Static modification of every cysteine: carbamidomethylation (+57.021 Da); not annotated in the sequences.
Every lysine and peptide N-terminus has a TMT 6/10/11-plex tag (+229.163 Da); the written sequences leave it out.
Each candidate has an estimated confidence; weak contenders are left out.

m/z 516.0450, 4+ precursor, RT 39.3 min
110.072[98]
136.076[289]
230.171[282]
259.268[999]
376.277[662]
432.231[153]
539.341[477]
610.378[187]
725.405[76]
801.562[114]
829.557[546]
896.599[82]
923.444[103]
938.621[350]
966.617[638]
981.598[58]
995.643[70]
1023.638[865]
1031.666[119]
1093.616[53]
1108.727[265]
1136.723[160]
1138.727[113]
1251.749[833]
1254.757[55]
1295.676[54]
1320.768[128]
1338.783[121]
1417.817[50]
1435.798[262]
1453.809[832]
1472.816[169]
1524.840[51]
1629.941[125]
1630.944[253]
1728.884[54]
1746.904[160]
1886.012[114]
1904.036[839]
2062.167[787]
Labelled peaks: y1 at 376.28 | imm. Y at 136.08 | whole tag at 230.17 | b2 at 432.23 | y9 at 1629.94 | y5 at 1138.73 | b6 at 923.44 | y3 at 896.60
ID: SDGRYDEIYKK
Probability correct: 0.85
Competing matches: n/a
Formula: C84[13C]12H152N19[15N]3O27; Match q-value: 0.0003; From protein: ABC transporter glutamine-binding protein GlnH (glnH, O34563); Residues: 255-265; Taxon: Bacillus subtilis

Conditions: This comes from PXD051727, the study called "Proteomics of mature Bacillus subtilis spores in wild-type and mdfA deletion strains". Species: Bacillus subtilis PY79. Conditions of this sample: strain: PY79; material: mature spores; extract: high pH reversed-phase peptide fraction; fraction: 4. Protease for the digest: trypsin. The instrument was Orbitrap Fusion.